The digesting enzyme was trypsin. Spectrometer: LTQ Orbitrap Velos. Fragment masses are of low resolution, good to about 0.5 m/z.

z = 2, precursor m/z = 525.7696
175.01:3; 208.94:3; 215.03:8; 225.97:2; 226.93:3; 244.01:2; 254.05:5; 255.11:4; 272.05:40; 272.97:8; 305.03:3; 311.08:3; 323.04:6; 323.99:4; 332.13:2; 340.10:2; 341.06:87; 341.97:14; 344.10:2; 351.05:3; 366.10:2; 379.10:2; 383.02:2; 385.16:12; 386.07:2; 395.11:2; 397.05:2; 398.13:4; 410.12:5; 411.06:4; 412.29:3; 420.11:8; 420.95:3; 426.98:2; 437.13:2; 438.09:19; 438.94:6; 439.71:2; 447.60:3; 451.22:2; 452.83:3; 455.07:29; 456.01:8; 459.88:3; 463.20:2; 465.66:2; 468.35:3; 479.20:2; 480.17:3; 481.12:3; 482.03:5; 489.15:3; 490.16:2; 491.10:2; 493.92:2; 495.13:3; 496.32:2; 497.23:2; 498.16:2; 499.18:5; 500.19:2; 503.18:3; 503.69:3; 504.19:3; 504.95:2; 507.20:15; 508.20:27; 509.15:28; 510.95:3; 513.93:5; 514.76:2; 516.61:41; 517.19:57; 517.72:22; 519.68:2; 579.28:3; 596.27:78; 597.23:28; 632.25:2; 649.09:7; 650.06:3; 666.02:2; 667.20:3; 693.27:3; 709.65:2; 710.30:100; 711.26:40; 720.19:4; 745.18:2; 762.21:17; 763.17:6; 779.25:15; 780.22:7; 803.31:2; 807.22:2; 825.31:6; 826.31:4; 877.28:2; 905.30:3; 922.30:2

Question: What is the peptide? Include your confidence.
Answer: EEIYMLPR
Assignment confidence: 0.99

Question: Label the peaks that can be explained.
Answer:
y1+: 175.01
y2-H2O+: 254.05
y2+: 272.05
y3+: 385.16
y3+ isotope: 386.07
y4-NH3+: 499.18
y4-NH3+ isotope: 500.19
a4+: 507.20
precursor-H2O++: 516.61
b6+: 779.25
b6+ isotope: 780.22

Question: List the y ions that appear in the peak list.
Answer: y1, y2 and y3.

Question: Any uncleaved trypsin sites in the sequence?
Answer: Count: 0.